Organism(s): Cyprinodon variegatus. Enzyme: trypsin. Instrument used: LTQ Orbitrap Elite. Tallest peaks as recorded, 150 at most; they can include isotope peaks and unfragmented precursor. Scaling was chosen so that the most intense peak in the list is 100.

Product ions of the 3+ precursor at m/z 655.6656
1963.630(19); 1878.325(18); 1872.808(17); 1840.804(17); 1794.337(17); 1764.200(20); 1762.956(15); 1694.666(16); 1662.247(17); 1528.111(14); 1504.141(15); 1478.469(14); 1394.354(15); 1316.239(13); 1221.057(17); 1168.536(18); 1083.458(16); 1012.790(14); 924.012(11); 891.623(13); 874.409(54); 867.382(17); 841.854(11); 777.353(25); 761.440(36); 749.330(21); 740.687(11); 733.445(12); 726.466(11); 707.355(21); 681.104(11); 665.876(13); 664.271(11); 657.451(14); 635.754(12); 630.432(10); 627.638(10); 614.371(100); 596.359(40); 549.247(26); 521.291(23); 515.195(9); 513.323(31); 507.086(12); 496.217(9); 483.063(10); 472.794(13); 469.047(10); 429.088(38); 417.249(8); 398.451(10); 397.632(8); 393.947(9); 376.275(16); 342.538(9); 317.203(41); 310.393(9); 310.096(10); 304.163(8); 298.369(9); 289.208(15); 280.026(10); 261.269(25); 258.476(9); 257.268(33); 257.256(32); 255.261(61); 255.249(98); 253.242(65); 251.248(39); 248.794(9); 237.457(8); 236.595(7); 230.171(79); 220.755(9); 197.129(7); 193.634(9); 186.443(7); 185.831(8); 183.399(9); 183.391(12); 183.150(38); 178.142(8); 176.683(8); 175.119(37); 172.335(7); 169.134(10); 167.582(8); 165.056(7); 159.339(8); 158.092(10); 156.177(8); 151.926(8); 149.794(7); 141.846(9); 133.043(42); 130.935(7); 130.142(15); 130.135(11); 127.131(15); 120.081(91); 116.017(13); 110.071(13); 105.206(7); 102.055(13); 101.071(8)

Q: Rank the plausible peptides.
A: {"[+229.1629]-SPVTFLGC[+57.0215]PLDNMER": "99%"}

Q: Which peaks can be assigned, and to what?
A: immonium E 102.055, immonium F 120.081, reporter ion 127.131, reporter ion 130.135, reporter ion 130.142, immonium C(cam) 133.043, y1-NH3 158.092, y1 175.119, cleaved tag 230.171, a1 289.208, y2 304.163, b1 317.203, b3 513.323, y4 549.247, b4-H2O 596.359, b4 614.371, y5 664.271, a5 733.445, b5 761.440, y6 777.353, y7 874.409

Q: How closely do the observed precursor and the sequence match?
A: Calculated m/z 655.6639 implies an error of +2.6 ppm.